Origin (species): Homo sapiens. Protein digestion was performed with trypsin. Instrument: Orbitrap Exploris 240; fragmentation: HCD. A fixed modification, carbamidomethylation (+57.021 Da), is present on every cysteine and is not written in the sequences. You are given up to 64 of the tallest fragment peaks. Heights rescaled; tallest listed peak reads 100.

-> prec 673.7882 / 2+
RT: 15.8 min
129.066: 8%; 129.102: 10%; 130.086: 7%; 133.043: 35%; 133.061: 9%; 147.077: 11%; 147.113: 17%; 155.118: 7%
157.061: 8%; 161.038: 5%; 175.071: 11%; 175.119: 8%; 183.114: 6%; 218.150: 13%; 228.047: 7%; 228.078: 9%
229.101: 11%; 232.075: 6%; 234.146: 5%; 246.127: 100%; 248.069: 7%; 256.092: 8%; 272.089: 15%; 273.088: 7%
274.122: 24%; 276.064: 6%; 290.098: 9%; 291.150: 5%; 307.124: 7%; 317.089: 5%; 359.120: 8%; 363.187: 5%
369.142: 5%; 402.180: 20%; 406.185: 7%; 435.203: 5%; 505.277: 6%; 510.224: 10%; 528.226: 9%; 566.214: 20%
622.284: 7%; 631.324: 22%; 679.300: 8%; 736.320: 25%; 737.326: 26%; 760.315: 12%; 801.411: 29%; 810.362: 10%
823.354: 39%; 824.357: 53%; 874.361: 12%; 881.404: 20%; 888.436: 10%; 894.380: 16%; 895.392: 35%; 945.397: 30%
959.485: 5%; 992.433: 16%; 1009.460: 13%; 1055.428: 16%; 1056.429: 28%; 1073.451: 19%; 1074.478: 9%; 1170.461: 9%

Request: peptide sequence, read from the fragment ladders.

Precursor m/z = 673.7882, charge = 2+, neutral mass = 1345.562 Da.

y ladder as read from the C-terminus, with water plus a proton (19.018) as the base:
y1 147.113: +128.095 = K
y2 234.146: +87.033 = S
y3 363.187: +129.041 = E
y4 510.224: +147.037 = M(+15.99)
y6 760.315: +250.091 = tentatively S + Y, order unknown
y7 874.361: +114.046 = N
y8 945.397: +71.036 = A
y9 1073.451: +128.054 = Q
Gap from the last y ion to MH+: 273.12 = tentatively C(+57.02) + L/I, or S + W, order unknown

The b series goes from the N-terminus, and its starting value is a proton (1.007):
b2 274.122: +273.115 = tentatively C(+57.02) + L/I, or S + W, order unknown
b3 402.180: +128.058 = Q

Combined: (273.115 Da)QAN(250.091 Da)M[+15.9949]ESK. These steps give only the mass of each gap.

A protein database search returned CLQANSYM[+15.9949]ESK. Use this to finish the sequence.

C[+57.0215]L accounts for the 273.115 gap (calc. 273.115).
SY accounts for the 250.091 gap (calc. 250.095).
Peptide mass: 1345.564 Da (calculated).

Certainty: secure
Fragment matches: y1-H2O at 129.10; y1-NH3 at 130.09; a1 at 133.04; y1 at 147.11; y2 at 234.15; a2 at 246.13; b2 at 274.12; y3 at 363.19; b3 at 402.18; y4 at 510.22; y9-H2O++ at 528.23; y6 at 760.32; y7-CH4SO at 810.36; y7 at 874.36; y8-CH4SO at 881.40; y8 at 945.40; y9-CH4SO at 1009.46; y9-NH3 at 1056.43; y9 at 1073.45
Further peaks fit a co-eluting peptide: SSDCASGLCCAR, charge 2, m/z 672.26; its peaks: b2 at 175.07; y1 at 175.12; b3 at 290.10; y3 at 406.19; y4 at 566.21; y5 at 679.30; y6 at 736.32; y7 at 823.35